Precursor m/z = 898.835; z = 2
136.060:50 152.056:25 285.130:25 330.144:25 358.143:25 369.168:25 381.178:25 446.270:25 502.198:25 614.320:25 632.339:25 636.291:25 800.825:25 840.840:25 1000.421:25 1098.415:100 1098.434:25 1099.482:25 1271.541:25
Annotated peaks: 330.144 b(5), 446.270 y(4), 502.198 b(7), 614.320 y(6)-H2O, 632.339 y(6), 1098.415 y(10)-H3PO4
Best match: GSGGAGDVS(ph)DS(ph)DGESALR
P(correct): 0.80
Other contenders: other (0.20)

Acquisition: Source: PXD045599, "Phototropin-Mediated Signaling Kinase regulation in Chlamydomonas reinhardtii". Sample organism: Chlamydomonas reinhardtii. Phosphoproteomics of Chlamydomonas reinhardtii wild type and phototropin mutant cells to find kinases in the phototropin signaling pathway. Cells were dark acclimated and then exposed to blue light. The digesting enzyme was trypsin. The spectra were recorded on TripleTOF 5600.